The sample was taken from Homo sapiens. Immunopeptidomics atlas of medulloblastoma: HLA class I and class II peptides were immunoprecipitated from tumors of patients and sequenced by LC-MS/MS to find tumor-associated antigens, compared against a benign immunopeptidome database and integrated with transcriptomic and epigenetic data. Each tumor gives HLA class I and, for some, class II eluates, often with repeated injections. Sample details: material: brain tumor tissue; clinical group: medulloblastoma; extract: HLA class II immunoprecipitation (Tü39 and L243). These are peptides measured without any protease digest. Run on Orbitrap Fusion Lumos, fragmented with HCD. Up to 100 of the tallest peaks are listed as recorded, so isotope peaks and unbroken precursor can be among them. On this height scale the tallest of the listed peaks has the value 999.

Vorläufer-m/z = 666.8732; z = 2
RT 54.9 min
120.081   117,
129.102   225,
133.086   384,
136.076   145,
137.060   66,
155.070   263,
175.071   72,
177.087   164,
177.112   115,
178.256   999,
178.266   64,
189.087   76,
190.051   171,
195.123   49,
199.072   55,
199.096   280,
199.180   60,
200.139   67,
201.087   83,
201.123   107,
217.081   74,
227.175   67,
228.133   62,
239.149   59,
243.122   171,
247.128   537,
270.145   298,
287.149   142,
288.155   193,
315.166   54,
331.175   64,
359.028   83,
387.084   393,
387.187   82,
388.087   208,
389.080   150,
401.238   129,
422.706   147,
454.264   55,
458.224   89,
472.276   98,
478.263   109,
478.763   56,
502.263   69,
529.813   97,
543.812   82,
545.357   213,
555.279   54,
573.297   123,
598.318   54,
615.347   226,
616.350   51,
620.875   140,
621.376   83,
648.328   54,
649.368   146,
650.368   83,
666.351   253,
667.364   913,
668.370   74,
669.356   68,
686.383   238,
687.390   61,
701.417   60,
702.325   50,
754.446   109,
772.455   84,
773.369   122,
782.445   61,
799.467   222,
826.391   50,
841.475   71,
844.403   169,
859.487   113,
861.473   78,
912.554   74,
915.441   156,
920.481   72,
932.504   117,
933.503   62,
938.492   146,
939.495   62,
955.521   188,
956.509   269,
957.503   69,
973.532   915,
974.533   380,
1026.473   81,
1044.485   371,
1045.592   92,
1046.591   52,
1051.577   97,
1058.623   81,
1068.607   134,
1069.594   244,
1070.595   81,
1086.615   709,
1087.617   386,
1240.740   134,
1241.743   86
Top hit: SSILAKTASNIID (high)
Mods: none | Chemical formula: C57H101N15O21 | Monoisotopic mass: 1331.7296 Da | Share of listed intensity explained: 36% | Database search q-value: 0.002 | From protein: Ragulator complex protein LAMTOR1 (LAMTOR1, Q6IAA8) | Residues: 55-67 | Precursor neutral mass: 1331.732 Da | Order not fixed by the main ion series: K6-T7, I12-D13
Labelled peaks:
* 973.532 = b(10)
* 1086.615 = b(11)
* 247.128 = y(2)
* 1087.617 = b(11) 13C
* 974.533 = b(10) 13C
* 270.145 = b(3)-H2O
* 956.509 = b(10)-NH3
* 1069.594 = b(11)-NH3
* 288.155 = b(3)
* 955.521 = b(10)-H2O
* 1068.607 = b(11)-H2O
* 401.238 = b(4)
* 932.504 = y(9)
* 859.487 = b(9)
* 478.263 = b(10)-H2O²⁺
* 754.446 = b(8)-H2O
* 472.276 = b(5)
* 1045.592 = y(10)
* 772.455 = b(8)
* 543.812 = b(11)²⁺
* 1058.623 = a(11)
* 1070.595 = b(11)-NH3 13C
* 861.473 = y(8)
* 175.071 = b(2)
* 841.475 = b(9)-H2O
* 933.503 = y(9) 13C
* 701.417 = b(7)
* 478.763 = b(10)-H2O²⁺ 13C
* 454.264 = b(5)-H2O
* 315.166 = internal SNI
* 1046.591 = y(10) 13C